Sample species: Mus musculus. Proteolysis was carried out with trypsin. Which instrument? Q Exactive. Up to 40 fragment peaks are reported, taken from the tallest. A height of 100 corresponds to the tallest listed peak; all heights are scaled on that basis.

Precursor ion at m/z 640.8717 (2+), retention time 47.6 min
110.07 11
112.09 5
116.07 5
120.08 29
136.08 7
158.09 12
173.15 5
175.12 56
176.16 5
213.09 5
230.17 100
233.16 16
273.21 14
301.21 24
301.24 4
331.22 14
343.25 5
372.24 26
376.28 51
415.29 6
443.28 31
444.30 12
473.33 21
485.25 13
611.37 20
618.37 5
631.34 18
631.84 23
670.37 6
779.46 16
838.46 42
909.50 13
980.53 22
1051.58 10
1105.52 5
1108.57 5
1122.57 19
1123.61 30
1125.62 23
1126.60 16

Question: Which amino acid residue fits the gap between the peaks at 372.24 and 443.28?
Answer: Subtraction gives 71.04, which matches the residue mass of alanine (A) (71.04).

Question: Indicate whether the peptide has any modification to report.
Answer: Yes, modified as follows: a TMT 6/10/11-plex tag on the N-terminus.

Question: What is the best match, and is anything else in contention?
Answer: (+229.16)-AAAPAPAPMVR
Chance of being right: 99%

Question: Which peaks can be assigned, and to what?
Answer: 175.12 y(1), 670.37 y(6), 838.46 y(8), 909.50 y(9), 980.53 y(10), 301.21 b(1), 372.24 b(2), 443.28 b(3), 611.37 b(5), 779.46 b(7), 158.09 y(1)-NH3, 485.25 y(4)-NH3, 273.21 a(1), 415.29 a(3), 112.09 imm R-NH3, 230.17 cleaved tag

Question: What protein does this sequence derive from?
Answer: INO80 complex subunit B (Ino80b, Q99PT3), residues 283 to 293.

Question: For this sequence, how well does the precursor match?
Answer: Using the theoretical m/z of 640.8710, one obtains an error of +1.2 ppm.

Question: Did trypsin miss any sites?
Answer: It has none.